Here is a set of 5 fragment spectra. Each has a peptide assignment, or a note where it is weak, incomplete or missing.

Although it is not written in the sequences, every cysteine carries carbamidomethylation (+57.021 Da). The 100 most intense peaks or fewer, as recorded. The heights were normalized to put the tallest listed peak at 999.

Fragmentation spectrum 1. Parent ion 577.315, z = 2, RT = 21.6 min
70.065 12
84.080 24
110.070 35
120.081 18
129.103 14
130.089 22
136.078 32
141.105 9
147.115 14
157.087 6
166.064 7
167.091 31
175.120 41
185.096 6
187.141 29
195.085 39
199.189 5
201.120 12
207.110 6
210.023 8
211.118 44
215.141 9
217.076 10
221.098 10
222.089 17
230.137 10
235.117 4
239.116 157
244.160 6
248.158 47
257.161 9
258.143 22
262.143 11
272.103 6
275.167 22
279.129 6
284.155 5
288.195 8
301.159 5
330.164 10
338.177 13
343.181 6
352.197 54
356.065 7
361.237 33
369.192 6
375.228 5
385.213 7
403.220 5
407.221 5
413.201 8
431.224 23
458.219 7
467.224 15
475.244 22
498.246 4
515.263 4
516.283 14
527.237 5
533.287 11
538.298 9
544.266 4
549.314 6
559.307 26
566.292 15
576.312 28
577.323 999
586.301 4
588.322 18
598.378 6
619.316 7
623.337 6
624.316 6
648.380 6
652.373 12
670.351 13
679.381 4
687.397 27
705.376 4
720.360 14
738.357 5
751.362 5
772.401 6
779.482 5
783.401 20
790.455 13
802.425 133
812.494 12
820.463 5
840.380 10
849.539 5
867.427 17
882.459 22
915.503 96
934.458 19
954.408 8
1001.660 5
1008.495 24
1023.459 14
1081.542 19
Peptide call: THIDVIHYR
Chance of being right: 99%
Modified residues: none
Precursor neutral mass: 1152.615 Da
Fragment matches: y1 at 175.120, y2 at 338.177, y3 at 475.244, y4 at 588.322, y5 at 687.397, y6 at 802.425, y7 at 915.503, b2 at 239.116, b3 at 352.197, b4 at 467.224, b5 at 566.292, b6 at 679.381, y3-NH3 at 458.219, a2 at 211.118, a5 at 538.298, H immonium at 110.070, Y immonium at 136.078

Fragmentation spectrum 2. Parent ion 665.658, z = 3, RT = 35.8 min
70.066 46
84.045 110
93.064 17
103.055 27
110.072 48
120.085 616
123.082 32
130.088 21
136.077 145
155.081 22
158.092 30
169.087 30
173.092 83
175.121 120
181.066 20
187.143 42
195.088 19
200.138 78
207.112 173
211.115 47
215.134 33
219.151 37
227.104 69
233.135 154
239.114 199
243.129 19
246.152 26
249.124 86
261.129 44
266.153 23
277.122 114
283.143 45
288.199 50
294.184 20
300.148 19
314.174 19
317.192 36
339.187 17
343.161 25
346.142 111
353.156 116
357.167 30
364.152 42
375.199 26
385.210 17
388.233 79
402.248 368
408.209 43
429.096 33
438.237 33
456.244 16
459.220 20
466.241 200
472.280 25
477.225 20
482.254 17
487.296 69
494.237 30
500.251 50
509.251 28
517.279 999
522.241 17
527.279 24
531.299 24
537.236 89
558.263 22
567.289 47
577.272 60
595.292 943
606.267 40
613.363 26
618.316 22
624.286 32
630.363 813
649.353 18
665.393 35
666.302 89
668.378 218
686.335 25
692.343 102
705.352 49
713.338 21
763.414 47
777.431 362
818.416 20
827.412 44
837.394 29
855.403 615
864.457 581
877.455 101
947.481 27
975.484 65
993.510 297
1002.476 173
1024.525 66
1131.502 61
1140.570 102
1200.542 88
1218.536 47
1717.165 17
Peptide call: MLDPEPYVGEM[+15.9949]SAVTLAR
Chance of being right: 50%
Competing matches: MLDPEPYVGESM[+15.9949]AVTLAR (35%)
These differ by one swap of neighbours.
Precursor neutral mass: 1993.952 Da
Fragment matches for the leading candidate: y1 at 175.121, y2 at 246.152, y8 at 864.457, y9 at 993.510, y13(2+) at 705.352, y15(2+) at 818.416, b9 at 1002.476, b10 at 1131.502, y1-NH3 at 158.092, y6-NH3 at 613.363, y9-H2O at 975.484, P immonium at 70.066, E-H2O immonium at 84.045, Y immonium at 136.077

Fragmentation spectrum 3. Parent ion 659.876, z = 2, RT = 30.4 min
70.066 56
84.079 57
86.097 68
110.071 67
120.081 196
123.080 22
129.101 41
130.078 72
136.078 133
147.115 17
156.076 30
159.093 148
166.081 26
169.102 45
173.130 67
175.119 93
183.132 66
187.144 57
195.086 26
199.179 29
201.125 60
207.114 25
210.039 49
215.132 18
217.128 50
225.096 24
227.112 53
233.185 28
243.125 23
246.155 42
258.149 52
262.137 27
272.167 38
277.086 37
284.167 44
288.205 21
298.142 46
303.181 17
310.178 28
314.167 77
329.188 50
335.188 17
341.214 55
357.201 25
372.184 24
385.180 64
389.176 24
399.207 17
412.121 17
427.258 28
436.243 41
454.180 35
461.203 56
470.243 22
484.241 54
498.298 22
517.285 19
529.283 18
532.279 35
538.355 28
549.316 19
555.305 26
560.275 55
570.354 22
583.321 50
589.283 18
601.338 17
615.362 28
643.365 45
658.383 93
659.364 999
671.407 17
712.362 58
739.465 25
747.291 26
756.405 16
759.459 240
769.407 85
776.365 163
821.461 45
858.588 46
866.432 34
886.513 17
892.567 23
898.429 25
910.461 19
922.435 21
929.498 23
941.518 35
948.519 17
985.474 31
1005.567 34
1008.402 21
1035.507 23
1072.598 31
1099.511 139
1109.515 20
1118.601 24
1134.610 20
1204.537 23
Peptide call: ALEM[+15.9949]VPLLTSTK
Chance of being right: 99%
Modified residues: oxidation on M4
Precursor neutral mass: 1317.737 Da
Fragment matches: y1 at 147.115, y3 at 335.188, y4 at 436.243, y5 at 549.316, y7 at 759.459, y9 at 1005.567, y10 at 1134.610, b3 at 314.167, b4 at 461.203, b5 at 560.275, y1-H2O at 129.101, a5 at 532.279, P immonium at 70.066, K-NH3 immonium at 84.079, L/I immonium at 86.097

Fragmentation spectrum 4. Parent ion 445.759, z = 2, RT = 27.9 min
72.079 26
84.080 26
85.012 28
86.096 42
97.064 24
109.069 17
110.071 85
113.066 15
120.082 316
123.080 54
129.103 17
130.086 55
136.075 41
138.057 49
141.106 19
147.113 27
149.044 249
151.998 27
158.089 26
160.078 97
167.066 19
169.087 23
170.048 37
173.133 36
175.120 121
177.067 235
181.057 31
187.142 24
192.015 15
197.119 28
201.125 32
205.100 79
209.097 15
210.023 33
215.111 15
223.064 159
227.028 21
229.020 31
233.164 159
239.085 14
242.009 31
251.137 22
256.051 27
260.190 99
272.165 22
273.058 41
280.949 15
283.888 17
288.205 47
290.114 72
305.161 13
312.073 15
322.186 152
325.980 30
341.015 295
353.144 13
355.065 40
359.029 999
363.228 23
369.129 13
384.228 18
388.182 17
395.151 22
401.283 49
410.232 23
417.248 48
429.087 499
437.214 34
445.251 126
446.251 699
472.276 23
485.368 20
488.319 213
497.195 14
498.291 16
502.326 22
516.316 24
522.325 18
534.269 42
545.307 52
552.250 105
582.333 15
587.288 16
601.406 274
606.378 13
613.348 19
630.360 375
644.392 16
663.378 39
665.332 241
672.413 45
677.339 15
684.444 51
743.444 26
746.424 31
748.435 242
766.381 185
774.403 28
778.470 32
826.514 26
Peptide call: AAM[+15.9949]LSLLR
Chance of being right: 90%
Modified residues: oxidation on M3
Precursor neutral mass: 889.503 Da
Fragment matches: y1 at 175.120, y2 at 288.205, y3 at 401.283, y4 at 488.319, y5 at 601.406, y6 at 748.435, b3 at 290.114, y6-CH4SO at 684.444, L/I immonium at 86.096

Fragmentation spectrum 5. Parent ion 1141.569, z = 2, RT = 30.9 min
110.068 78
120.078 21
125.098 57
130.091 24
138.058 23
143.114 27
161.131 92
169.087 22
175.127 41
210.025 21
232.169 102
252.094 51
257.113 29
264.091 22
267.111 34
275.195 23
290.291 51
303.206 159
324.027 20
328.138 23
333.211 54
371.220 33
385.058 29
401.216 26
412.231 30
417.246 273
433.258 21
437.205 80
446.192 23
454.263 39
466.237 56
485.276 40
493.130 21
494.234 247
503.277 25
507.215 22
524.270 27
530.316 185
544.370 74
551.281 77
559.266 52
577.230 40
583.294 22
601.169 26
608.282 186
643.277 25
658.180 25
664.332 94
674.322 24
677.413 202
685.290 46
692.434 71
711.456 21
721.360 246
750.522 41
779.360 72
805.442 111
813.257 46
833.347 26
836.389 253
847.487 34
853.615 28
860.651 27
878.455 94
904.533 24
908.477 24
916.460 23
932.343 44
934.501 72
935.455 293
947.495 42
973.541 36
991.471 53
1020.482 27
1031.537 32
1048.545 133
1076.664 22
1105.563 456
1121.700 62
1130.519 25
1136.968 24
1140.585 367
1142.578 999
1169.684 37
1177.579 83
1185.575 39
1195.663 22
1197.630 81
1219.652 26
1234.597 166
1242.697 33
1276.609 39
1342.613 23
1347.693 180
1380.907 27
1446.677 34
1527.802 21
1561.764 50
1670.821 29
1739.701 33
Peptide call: GKLFDSTIADEGTWTLEDRK
Chance of being right: 60%
Precursor neutral mass: 2281.123 Da
Fragment matches: y7 at 947.495, y9 at 1105.563, b11 at 1177.579, b12 at 1234.597, y3-NH3 at 401.216

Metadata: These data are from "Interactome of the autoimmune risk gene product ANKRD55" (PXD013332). Source species: Homo sapiens. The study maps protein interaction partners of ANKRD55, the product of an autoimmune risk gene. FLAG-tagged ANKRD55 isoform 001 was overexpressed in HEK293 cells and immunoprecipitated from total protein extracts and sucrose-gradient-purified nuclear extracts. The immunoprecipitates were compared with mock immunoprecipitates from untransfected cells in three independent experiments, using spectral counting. Sample conditions: strain: HEK293; material: cells; genotype: overexpression of FLAG-ANKRD55 isoform 001; extract: total protein extract, FLAG immunoprecipitate; method: nanoLC-MS/MS, LTQ Orbitrap XL, DDA CID. Proteins were subjected to digestion with trypsin. Spectra were acquired by CID fragmentation.